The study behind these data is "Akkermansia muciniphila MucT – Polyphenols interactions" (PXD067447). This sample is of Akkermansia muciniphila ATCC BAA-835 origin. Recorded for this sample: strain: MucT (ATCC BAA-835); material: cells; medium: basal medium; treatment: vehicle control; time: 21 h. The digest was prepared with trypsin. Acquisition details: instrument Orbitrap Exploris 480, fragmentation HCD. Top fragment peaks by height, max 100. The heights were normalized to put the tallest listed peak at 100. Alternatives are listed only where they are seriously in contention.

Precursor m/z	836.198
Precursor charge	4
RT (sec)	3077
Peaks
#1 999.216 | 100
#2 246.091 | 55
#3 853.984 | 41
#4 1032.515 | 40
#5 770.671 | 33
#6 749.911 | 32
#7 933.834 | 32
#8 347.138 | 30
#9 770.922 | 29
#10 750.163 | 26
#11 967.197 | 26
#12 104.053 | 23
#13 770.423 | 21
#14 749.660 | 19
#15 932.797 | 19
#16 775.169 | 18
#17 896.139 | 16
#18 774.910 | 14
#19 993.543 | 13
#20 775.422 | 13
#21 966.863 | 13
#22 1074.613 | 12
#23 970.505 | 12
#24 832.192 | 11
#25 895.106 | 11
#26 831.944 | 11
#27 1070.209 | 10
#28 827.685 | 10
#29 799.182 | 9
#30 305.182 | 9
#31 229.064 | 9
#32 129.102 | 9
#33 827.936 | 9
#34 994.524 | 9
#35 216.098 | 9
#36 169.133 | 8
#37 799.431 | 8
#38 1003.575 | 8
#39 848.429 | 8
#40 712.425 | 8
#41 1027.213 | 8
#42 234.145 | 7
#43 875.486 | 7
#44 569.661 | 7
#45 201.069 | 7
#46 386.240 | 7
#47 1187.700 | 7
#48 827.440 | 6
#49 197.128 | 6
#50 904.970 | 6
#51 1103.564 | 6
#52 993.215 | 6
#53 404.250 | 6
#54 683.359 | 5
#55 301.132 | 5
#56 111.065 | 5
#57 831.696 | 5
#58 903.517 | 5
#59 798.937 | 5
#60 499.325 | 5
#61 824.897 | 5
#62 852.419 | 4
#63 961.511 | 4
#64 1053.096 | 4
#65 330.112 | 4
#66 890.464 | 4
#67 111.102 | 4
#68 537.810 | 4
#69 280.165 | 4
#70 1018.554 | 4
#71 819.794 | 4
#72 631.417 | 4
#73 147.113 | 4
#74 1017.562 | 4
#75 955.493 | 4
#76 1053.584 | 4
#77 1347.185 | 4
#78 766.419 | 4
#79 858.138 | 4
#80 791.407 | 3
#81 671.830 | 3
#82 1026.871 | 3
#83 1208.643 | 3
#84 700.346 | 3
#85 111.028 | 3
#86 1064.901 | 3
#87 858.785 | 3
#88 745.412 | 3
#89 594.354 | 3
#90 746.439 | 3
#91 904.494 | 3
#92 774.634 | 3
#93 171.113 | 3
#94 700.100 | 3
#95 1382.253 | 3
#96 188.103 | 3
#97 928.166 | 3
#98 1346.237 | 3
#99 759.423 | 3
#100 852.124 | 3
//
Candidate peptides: {"MNTPVLNDNLRAATEALCNLLAKEDKVVASK": "almost certain, 99%"}
Calculated monoisotopic mass: 3340.7483 Da | Intensity explained: 50% | Neutral mass: 3340.763 Da | Order taken from the database: M1-N2, N9-L17, C18-L20, K26-V27
Explained peaks:
999.216 → y28(3+)
246.091 → b2
749.911 → y28(4+) isotope
933.834 → y26(3+)
347.138 → b3
750.163 → y28(4+) 2nd isotope
967.197 → y27(3+) isotope
104.053 → immonium M
749.660 → y28(4+)
896.139 → y25(3+)
993.543 → y19-17(2+)
966.863 → y27(3+)
1074.613 → y10
832.192 → prec-17(4+) isotope
831.944 → prec-17(4+)
305.182 → y3
229.064 → b2-17
129.102 → y1-18
1003.575 → y9
234.145 → y2
875.486 → y8
386.240 → y4-18
1187.700 → y11
404.250 → y4
831.696 → prec-18(4+)
330.112 → b3-17
537.810 → y10(2+)
819.794 → y23(3+)
631.417 → y6
147.113 → y1
1347.185 → b25-18(2+)
858.138 → y24(3+)
594.354 → y11(2+)
746.439 → y7
759.423 → y14(2+)